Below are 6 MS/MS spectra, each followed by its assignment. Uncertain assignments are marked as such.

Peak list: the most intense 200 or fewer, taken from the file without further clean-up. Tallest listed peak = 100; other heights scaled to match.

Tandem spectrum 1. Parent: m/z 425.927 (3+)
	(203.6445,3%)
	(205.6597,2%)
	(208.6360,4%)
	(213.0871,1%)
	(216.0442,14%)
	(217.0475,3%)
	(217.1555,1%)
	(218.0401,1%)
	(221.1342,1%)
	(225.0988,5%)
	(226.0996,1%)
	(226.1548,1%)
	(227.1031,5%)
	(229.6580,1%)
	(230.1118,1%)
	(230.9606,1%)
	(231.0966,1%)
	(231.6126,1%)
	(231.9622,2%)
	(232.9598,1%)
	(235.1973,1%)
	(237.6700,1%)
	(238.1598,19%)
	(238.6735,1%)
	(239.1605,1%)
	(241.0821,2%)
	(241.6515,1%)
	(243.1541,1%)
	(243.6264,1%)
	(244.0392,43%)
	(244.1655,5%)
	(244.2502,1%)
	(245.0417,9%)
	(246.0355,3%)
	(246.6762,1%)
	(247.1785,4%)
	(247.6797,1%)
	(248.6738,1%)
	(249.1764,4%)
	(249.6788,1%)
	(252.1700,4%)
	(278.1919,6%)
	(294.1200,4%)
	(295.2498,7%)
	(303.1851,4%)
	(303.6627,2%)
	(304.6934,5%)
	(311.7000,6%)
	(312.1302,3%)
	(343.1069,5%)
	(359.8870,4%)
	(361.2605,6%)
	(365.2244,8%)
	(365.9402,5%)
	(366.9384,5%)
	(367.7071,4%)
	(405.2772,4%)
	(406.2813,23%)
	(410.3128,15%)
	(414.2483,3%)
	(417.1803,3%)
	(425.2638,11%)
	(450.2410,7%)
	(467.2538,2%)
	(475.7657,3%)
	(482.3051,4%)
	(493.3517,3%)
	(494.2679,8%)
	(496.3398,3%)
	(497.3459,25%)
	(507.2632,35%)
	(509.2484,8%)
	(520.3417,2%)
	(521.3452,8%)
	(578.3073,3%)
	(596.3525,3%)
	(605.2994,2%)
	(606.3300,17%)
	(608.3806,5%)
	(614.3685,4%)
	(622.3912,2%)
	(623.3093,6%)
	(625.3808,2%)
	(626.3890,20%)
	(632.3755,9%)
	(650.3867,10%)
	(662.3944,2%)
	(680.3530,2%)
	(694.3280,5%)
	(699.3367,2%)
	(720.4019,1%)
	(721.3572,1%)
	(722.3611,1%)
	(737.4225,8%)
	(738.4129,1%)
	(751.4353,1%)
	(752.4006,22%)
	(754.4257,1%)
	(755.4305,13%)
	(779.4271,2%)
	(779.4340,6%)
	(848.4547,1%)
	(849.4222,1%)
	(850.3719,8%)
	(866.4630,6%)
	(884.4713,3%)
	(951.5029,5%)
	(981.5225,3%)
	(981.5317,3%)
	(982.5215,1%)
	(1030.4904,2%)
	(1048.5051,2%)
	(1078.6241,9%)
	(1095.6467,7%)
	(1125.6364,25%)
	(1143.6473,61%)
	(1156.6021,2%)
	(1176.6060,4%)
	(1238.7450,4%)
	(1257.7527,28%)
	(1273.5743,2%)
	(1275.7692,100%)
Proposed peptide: R(+6)K(+4)PEEESPR(+6)K(+4)
P(correct): 99%
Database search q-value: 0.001 | Order taken from the database: R1-K2, P8-R9
What each peak is:
- 205.6597: y_3++
- 249.1764: y_4++
- 249.6788: y_4++ isotope
- 252.1700: b_4-H2O++
- 295.2498: b_2+
- 304.6934: y_5-H2O++
- 410.3128: y_3+
- 493.3517: a_4+
- 497.3459: y_4+
- 521.3452: b_4+
- 608.3806: y_5-H2O+
- 622.3912: a_5+
- 626.3890: y_5+
- 632.3755: b_5-H2O+
- 650.3867: b_5+
- 737.4225: y_6-H2O+
- 751.4353: a_6+
- 755.4305: y_6+
- 779.4271: b_6+
- 848.4547: b_7-H2O+
- 866.4630: b_7+
- 884.4713: y_7+
- 981.5225: y_8+
- 982.5215: y_8+ isotope
- 1095.6467: y_9-H2O+
- 1125.6364: b_9+
- 1275.7692: precursor+

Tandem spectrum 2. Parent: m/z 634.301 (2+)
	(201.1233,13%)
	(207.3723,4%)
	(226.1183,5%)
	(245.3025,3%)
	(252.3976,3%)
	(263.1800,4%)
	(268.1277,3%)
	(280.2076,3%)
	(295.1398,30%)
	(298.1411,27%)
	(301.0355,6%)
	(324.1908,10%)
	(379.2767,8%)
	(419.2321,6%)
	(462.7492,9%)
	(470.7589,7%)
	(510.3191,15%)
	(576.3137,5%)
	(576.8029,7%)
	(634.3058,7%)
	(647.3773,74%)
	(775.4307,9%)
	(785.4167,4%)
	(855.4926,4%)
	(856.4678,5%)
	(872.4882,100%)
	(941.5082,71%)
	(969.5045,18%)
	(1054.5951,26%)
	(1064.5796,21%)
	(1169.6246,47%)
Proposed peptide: DLS(ph)PQHMVVR(+6)
P(correct): 99%
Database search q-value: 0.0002 | Order taken from the database: D1-S3, V9-R10
What each peak is:
- 201.1233: a_2+
- 226.1183: internal PQ
- 263.1800: y_2-NH3+
- 280.2076: y_2+
- 298.1411: b_3-H3PO4+
- 324.1908: y_5++
- 379.2767: y_3+
- 510.3191: y_4+
- 634.3058: precursor++
- 647.3773: y_5+
- 775.4307: y_6+
- 872.4882: y_7+
- 941.5082: y_8-H3PO4+
- 1054.5951: y_9-H3PO4+

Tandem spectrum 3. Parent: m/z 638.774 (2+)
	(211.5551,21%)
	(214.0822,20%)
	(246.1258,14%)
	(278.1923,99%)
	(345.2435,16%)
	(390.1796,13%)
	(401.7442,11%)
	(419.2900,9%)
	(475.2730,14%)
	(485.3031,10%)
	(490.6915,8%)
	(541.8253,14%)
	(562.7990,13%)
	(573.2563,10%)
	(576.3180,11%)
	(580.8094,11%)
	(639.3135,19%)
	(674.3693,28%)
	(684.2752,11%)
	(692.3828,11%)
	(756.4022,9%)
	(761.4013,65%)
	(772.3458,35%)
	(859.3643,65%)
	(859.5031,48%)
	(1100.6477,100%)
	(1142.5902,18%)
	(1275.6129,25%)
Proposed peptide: GSSWSAQNT(ph)PR(+6)
P(correct): 90%
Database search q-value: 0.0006 | Order taken from the database: G1-W4, A6-Q7, N8-T9, P10-R11
What each peak is:
- 214.0822: b_3-H2O+
- 278.1923: y_2+
- 475.2730: y_4-H3PO4+
- 573.2563: y_4+
- 674.3693: y_6-H3PO4+
- 684.2752: y_5-NH3+
- 761.4013: y_7-H3PO4+
- 772.3458: y_6+
- 859.3643: y_7+

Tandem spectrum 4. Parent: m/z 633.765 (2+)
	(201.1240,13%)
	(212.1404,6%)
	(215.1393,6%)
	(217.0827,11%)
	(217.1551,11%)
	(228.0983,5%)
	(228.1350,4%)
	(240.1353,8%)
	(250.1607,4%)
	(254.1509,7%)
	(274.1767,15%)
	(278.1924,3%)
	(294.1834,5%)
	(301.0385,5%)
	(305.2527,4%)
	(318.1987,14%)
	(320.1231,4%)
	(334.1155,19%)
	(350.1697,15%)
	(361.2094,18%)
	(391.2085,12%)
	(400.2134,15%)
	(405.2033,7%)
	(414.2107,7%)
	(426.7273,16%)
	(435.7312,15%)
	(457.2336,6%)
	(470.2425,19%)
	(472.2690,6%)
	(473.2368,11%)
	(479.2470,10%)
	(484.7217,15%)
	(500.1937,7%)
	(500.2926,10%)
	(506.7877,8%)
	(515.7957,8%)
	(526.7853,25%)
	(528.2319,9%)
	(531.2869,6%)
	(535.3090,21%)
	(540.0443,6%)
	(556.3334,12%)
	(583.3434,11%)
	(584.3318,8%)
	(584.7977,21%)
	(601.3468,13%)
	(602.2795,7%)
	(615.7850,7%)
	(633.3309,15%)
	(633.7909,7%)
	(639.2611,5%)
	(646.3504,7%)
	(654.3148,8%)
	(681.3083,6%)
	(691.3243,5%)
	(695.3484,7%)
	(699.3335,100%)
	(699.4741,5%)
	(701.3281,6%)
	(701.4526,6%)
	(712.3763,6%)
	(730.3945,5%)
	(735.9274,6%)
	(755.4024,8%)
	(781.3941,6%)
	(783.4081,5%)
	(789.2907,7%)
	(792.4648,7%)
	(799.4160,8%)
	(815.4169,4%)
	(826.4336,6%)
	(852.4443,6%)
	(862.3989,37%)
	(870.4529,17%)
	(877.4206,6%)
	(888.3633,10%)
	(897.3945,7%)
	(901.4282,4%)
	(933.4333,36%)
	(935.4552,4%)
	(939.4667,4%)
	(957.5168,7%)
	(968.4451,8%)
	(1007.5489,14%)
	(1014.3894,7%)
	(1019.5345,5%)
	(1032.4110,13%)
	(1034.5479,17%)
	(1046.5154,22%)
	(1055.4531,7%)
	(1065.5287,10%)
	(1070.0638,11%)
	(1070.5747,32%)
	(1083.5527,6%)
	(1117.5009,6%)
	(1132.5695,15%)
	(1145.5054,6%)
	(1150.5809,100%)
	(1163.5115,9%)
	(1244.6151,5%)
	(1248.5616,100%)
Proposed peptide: LSAS(ph)ET(ph)SLHR(+6)
P(correct): 50%
Also possible: LSAS(ph)ETS(ph)LHR(+6) (confidence 50%)
What each peak is (best match):
- 201.1240: b_2+
- 254.1509: b_3-H2O+
- 318.1987: y_2+
- 350.1697: y_5++
- 484.7217: y_8-H3PO4++
- 528.2319: y_9-H3PO4++
- 601.3468: y_5-H3PO4+
- 681.3083: y_5-H2O+
- 699.3335: y_5+
- 730.3945: y_6-H3PO4+
- 897.3945: y_7-H3PO4+
- 968.4451: y_8-H3PO4+
- 1055.4531: y_9-H3PO4+

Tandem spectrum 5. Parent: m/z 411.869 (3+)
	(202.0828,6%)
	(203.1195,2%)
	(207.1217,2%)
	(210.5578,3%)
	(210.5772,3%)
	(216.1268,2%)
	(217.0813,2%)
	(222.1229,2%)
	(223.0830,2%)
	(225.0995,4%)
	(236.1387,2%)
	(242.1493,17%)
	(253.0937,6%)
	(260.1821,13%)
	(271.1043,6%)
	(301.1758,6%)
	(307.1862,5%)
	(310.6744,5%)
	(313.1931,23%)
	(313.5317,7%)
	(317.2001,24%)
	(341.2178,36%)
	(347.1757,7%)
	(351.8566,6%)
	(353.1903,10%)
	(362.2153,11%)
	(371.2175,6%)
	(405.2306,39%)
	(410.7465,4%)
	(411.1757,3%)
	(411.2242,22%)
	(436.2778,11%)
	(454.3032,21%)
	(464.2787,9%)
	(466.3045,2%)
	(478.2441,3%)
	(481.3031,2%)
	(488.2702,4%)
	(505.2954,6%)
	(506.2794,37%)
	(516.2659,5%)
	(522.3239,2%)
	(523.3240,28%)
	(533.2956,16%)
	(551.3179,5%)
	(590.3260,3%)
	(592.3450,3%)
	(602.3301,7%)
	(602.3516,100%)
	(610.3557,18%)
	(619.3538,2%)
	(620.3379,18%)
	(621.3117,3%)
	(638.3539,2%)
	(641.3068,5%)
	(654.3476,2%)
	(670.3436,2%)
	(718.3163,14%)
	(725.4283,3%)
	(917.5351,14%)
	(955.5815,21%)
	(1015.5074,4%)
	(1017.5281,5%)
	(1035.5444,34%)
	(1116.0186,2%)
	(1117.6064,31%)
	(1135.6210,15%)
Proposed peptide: R(+6)PGFS(ph)PTSHR(+6)
P(correct): 99%
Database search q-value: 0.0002 | Order taken from the database: R1-P2, F4-P6, S8-R10
What each peak is:
- 203.1195: y_3++
- 260.1821: b_2+
- 301.1758: y_2-NH3+
- 317.2001: b_3+
- 405.2306: y_3+
- 478.2441: b_9-H3PO4++
- 488.2702: y_4-H2O+
- 506.2794: y_4+
- 533.2956: b_5-H3PO4+

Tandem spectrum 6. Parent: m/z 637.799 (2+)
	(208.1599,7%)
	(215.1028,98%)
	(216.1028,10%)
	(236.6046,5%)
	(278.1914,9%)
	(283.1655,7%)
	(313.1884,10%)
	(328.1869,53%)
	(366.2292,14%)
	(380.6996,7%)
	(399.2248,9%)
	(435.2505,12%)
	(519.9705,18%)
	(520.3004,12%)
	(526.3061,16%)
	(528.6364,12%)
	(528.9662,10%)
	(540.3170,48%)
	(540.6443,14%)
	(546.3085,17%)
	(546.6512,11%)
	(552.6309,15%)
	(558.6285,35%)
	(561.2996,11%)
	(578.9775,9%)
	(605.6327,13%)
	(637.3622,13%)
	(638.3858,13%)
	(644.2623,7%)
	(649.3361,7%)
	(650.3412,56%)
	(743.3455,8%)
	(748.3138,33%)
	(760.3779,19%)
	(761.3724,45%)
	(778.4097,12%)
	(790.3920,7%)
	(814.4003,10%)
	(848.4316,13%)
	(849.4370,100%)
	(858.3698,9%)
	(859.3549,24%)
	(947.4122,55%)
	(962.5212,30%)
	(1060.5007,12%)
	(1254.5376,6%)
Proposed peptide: DVIAQSQS(ph)GTGK(+4)
P(correct): 90%
Order taken from the database: D1-V2, S6-S8, G9-T10, G11-K12
What each peak is:
- 208.1599: y_2+
- 215.1028: b_2+
- 313.1884: internal IAQ
- 328.1869: b_3+
- 366.2292: y_4+
- 399.2248: b_4+
- 435.2505: y_5-H3PO4+
- 644.2623: y_6-NH3+
- 650.3412: y_7-H3PO4+
- 748.3138: y_7+
- 849.4370: y_9-H3PO4+
- 858.3698: y_8-H2O+
- 859.3549: y_8-NH3+
- 947.4122: y_9+
- 962.5212: y_10-H3PO4+
- 1060.5007: y_10+

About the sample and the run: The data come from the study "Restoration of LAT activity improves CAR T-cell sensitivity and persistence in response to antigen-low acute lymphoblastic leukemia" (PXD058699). Sample species: Homo sapiens. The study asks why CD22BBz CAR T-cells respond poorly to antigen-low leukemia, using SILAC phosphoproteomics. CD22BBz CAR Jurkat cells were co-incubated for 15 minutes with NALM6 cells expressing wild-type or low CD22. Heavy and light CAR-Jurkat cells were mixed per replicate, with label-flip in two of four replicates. Proteolytic enzyme: trypsin. Measured on Q Exactive HF-X. Charge deconvolution was applied to those fragments whose charge was readable.